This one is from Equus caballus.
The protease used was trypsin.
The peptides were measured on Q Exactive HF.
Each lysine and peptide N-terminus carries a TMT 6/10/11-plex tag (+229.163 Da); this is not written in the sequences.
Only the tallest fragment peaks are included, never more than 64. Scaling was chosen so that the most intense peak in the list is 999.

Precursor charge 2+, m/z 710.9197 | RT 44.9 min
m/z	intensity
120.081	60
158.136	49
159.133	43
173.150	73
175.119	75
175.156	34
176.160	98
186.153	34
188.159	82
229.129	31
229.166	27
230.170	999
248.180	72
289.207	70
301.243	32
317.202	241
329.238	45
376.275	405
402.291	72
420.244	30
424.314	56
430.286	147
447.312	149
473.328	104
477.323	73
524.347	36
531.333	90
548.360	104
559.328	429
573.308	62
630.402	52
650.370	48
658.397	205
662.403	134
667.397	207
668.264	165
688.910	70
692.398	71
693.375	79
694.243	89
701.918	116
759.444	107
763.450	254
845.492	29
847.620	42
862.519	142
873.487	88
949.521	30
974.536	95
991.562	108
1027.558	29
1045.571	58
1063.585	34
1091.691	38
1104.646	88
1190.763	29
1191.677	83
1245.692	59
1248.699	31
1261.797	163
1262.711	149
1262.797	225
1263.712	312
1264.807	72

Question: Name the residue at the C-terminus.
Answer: The residue is lysine (K).

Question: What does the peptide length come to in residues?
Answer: Number of residues: 9.

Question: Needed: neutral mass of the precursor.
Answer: 1419.825 Da, which is the difference m/z − 1.00728 multiplied by 2.

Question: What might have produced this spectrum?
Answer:
1. SLEVTNTAK: 99%

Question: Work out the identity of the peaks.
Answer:
m/z 230.170: tag ion
m/z 289.207: a1
m/z 317.202: b1
m/z 376.275: y1
m/z 402.291: a2
m/z 430.286: b2
m/z 447.312: y2
m/z 531.333: a3
m/z 548.360: y3
m/z 559.328: b3
m/z 630.402: a4
m/z 658.397: b4
m/z 662.403: y4
m/z 701.918: precursor-H2O++
m/z 759.444: b5
m/z 763.450: y5
m/z 845.492: y6-NH3
m/z 862.519: y6
m/z 873.487: b6
m/z 974.536: b7
m/z 991.562: y7
m/z 1027.558: b8-H2O
m/z 1045.571: b8
m/z 1104.646: y8

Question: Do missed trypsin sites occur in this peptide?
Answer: Missed sites: 0.

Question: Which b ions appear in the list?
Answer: b1, b2, b3, b4, b5, b6, b7 and b8.